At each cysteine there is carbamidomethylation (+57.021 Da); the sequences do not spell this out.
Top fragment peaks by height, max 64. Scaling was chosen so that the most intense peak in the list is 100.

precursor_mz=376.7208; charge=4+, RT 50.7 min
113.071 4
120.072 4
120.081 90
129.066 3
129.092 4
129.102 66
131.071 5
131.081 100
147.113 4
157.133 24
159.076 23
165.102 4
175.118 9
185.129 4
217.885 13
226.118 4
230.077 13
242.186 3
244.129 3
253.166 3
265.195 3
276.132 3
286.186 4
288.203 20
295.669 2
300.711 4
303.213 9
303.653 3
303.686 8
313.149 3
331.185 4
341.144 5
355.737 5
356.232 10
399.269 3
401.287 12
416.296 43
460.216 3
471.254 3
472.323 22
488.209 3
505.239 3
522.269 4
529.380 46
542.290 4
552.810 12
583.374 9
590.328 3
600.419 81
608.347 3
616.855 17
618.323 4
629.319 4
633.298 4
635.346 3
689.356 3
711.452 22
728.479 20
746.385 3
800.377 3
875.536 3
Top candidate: SALKDNFQALLRK
Match confidence: high, 99%
PTMs: none
Molecular formula: C67H114N20O19
Mass error: -1.9 ppm
Cleavages seen: 10 of 12
Protein match: Asp23/Gls24 family envelope stress response protein (IGS65_006670, A0AAX1K0X0)
Position in protein: 40-52
Measured neutral mass: 1502.854 Da
Annotation:
113.071 4 n/a
120.072 4 n/a
120.081 90 F immonium
129.066 3 n/a
129.092 4 n/a
129.102 66 y1-18
131.071 5 n/a
131.081 100 a2
147.113 4 y1
157.133 24 internal-AL-28
159.076 23 b2
165.102 4 n/a
175.118 9 n/a
185.129 4 internal-AL
217.885 13 n/a
226.118 4 n/a
230.077 13 internal-DN
242.186 3 internal-LK
244.129 3 internal-KD
253.166 3 n/a
265.195 3 y4(2+)
276.132 3 internal-FQ
286.186 4 y2-17
288.203 20 n/a
295.669 2 n/a
300.711 4 y5(2+)
303.213 9 y2
303.653 3 n/a
303.686 8 n/a
313.149 3 n/a
331.185 4 n/a
341.144 5 n/a
355.737 5 n/a
356.232 10 y6-17(2+)
399.269 3 y3-17
401.287 12 n/a
416.296 43 y3
460.216 3 n/a
471.254 3 internal-LKDN
472.323 22 n/a
488.209 3 n/a
505.239 3 internal-KDNF
522.269 4 n/a
529.380 46 y4
542.290 4 n/a
552.810 12 y9(2+)
583.374 9 n/a
590.328 3 n/a
600.419 81 y5
608.347 3 y10-17(2+)
616.855 17 y10(2+)
618.323 4 n/a
629.319 4 b6
633.298 4 n/a
635.346 3 n/a
689.356 3 n/a
711.452 22 y6-17
728.479 20 y6
746.385 3 n/a
800.377 3 n/a
875.536 3 y7

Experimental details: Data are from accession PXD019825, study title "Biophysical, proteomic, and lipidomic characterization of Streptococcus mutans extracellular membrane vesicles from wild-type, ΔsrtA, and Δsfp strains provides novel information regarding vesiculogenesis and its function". The sample is from Streptococcus mutans serotype C. Conditions of this sample: material: cytoplasmic membrane; medium: Terleckyj defined medium; genotype: wild type. Digestion was done with trypsin. Instrument: Q Exactive HF.